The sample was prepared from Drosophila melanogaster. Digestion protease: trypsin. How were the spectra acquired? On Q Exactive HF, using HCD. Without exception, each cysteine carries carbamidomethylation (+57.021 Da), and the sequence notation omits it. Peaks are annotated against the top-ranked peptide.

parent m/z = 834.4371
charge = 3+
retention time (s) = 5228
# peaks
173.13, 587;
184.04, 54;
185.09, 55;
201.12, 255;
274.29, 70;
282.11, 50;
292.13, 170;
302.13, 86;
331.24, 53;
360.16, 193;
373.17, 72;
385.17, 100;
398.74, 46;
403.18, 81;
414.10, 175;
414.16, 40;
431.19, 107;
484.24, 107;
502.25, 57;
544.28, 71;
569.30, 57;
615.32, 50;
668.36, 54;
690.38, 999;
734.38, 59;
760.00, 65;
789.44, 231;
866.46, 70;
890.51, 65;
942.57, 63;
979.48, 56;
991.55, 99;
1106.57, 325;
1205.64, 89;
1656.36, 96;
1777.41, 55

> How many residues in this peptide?
Residue count: 23.

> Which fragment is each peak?
y3 +ALK (331.24), y6 +PFD (690.38), y7 +V (789.44), y8 +T (890.51), y9 +T (991.55), y10 +D (1106.57), y11 +V (1205.64), b2 +TV (201.12), b4 +SD (403.18), b5 +V (502.25), b6 +I (615.32), b4-H2O (385.17), b5-H2O (484.24), b7-H2O (668.36), a2 (173.13), int. YQ (292.13), int. VSD (302.13), int. PFD (360.16), int. PFDA (431.19), int. PFDAL (544.28)

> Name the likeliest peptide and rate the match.
  TVSDVIAFYQTAVDTTVPFDALK | 0.90